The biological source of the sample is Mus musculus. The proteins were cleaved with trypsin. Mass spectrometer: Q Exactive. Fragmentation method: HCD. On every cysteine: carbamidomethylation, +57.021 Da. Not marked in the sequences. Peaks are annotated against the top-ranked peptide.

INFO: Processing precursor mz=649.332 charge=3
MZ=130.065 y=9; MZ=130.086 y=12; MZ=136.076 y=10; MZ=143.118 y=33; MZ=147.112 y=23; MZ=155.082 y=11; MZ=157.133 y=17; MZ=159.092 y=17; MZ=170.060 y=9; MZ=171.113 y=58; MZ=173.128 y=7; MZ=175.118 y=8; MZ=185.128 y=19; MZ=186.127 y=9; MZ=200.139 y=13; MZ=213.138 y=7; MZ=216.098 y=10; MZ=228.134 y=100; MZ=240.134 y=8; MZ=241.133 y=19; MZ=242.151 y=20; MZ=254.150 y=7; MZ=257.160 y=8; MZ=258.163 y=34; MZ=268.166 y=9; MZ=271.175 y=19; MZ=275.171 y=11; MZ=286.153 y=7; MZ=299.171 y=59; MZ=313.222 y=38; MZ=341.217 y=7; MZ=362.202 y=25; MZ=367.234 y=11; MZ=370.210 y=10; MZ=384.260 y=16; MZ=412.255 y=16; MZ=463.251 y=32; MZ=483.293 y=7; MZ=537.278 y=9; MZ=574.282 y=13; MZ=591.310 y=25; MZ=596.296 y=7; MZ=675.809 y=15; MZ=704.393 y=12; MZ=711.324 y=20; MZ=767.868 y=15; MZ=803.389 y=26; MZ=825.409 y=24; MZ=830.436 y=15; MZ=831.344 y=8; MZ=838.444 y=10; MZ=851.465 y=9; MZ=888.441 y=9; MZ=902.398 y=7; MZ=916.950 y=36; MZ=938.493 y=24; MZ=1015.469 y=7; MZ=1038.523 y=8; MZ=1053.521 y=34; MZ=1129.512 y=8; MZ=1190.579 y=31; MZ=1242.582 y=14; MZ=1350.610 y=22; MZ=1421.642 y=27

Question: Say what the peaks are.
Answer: y1 (147.112), y2 (275.171), y3 (362.202), y4 (463.251), y5 (591.310), y6 (704.393), y7 (851.465), y8 (938.493), y9 (1053.521), y10 (1190.579), y11 (1350.610), y11++ (675.809), y12 (1421.642), y12++ (711.324), y13++ (767.868), y14++ (803.389), y16++ (888.441), y17++ (916.950), b2 (171.113), b3 (228.134), b4 (341.217), b5 (412.255), b12 (1242.582), y1-NH3 (130.086), y2-H2O (257.160), y5-NH3 (574.282), a2 (143.118), a3 (200.139), a4 (313.222), a5 (384.260), internal LA-CO (157.133), internal LA (185.128), internal SQ (216.098), internal IQ (242.151), internal GGLA (299.171)

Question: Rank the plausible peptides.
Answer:
#1 IGGLAIACHDSFIQTSQK, 99%

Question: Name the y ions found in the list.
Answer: y1, y2, y3, y4, y5, y6, y7, y8, y9, y10, y11, y12, y13, y14, y16 and y17.

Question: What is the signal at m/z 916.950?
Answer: The peak at m/z 916.950 is the ion y17++, which here means the last 17 residues (GGLAIACHDSFIQTSQK), charge 2+.

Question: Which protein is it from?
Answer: Protein S100-A11 (S100a11, P50543), residues 79 to 96.

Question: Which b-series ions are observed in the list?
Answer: b2, b3, b4, b5 and b12.